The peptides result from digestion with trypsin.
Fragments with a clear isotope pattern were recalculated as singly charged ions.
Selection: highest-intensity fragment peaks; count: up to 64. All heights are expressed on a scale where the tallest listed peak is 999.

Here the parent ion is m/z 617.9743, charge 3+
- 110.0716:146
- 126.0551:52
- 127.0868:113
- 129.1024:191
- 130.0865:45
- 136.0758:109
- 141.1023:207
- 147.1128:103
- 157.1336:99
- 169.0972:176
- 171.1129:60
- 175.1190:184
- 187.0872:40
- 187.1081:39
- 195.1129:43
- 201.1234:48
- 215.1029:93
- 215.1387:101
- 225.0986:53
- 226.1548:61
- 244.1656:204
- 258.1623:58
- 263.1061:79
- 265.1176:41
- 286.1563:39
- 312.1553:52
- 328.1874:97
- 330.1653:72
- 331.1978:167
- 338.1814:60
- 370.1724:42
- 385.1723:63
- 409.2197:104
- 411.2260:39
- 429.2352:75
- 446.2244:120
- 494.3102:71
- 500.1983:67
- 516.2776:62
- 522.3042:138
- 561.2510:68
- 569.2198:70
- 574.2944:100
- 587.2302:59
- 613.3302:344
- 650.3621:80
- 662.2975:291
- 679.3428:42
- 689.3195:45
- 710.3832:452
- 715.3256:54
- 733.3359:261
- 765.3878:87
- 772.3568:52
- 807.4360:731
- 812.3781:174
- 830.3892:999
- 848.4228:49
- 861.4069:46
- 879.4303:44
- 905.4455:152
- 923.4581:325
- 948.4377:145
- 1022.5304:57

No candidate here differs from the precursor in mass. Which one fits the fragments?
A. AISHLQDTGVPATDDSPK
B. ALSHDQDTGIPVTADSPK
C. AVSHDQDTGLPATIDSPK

Pick A, AISHLQDTGVPATDDSPK. b and y ions matched to peaks: 14 for A, 5 for B and 5 for C.

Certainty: 0.99
Fragment annotation:
mz,ion
147.1128,y1+ +K
244.1656,y2+ +P
331.1978,y3+ +S
446.2244,y4+ +D
561.2510,y5+ +D
662.2975,y6+ +T
733.3359,y7+ +A
830.3892,y8+ +P
409.2197,b4+
522.3042,b5+ +L
650.3621,b6+ +Q
765.3878,b7+ +D
923.4581,b9+ +TG
1022.5304,b10+ +V
129.1024,y1-H2O+
130.0865,y1-NH3+
226.1548,y2-H2O+
215.1029,y4-NH3++
715.3256,y7-H2O+
812.3781,y8-H2O+
848.4228,b8-H2O+
905.4455,b9-H2O+
157.1336,a2+
494.3102,a5+
141.1023,PA-CO internal
169.0972,PA internal
201.1234,IS internal
225.0986,SH internal
338.1814,ISH internal
385.1723,PATD internal
500.1983,PATDD internal
587.2302,PATDDS internal
110.0716,imm. H